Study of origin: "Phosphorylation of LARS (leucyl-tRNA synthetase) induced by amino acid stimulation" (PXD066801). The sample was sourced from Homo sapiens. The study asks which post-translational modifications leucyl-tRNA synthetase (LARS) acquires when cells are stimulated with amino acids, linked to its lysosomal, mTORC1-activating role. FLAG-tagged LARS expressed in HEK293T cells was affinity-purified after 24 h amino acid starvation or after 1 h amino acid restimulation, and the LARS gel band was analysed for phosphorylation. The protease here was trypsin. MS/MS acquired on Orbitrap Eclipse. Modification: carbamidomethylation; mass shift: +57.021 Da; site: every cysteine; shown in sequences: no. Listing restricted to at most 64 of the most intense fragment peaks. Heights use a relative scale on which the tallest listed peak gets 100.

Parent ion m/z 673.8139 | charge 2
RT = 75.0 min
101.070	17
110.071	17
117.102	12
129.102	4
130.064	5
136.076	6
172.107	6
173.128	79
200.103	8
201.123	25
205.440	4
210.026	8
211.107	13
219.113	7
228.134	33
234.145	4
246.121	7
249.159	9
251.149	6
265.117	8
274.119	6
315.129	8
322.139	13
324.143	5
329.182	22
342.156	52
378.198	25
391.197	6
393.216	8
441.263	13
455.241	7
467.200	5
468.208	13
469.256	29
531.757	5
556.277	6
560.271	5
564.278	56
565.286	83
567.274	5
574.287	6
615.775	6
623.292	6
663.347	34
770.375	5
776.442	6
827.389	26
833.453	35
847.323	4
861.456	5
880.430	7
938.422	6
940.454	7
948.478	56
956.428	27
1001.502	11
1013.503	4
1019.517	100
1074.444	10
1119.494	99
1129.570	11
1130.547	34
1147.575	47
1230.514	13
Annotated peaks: 467.200 = y_4; 623.292 = y_5 +R; 827.389 = y_7 +GF; 956.428 = y_8 +E; 1119.494 = y_9 +Y; 228.134 = b_2 +VQ; 391.197 = b_3 +Y; 880.430 = b_7; 938.422 = y_8-H2O; 1230.514 = y_10-NH3; 211.107 = b_2-NH3; 101.070 = Q immonium; 136.076 = Y immonium
Candidate peptides:
1. VQYEGFRPGMY | 0.99
PTMs: none; Elemental formula: C62H87N15O17S; Mass error: +0.5 ppm; Share of listed intensity explained: 22%; Bonds covered: 5 of 10; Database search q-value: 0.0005; Protein: Ribosome biogenesis protein BMS1 homolog (BMS1, Q14692); Location: 875-885; Species: Homo sapiens; Peptide ends: one end was not made by the enzyme